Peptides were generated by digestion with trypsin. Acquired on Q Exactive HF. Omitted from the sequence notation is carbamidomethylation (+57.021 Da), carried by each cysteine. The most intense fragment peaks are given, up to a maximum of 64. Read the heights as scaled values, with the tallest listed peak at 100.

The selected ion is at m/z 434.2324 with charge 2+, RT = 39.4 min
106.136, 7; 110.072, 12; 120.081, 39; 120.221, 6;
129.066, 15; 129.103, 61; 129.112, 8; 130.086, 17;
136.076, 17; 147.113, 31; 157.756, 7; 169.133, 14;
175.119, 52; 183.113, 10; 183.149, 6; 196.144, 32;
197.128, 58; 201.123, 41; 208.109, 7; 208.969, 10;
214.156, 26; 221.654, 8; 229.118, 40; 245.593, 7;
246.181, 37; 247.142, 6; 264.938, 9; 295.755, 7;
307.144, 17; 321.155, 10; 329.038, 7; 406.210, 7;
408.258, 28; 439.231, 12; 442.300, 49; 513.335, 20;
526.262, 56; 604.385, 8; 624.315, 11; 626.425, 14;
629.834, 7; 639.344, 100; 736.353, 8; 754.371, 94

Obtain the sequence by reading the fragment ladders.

With m/z 434.2324 and charge 2+, the precursor has a neutral mass of 866.450 Da.

y ladder as read from the C-terminus, with water plus a proton (19.018) as the base:
y1 175.119: +156.101 = R
y3 439.231: +264.112 = possibly T + Y (order not shown)
y4 526.262: +87.031 = S
y5 639.344: +113.082 = L/I
y6 754.371: +115.027 = D
What is left from the last y ion to MH+: 113.09 = L/I

Partial sequence: LDLS<264.112>R. I and L are not distinguished.

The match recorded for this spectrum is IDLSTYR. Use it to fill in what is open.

TY weighs 264.111, for the gap of 264.112.
Total: 866.450 Da calculated, 866.450 Da from the precursor.

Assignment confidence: 99%
Ions assigned:
639.34	y5
754.37	y6
526.26	y4
175.12	y1
201.12	a2
229.12	b2
136.08	imm Y
439.23	y3
321.16	y2-NH3
129.11	imm R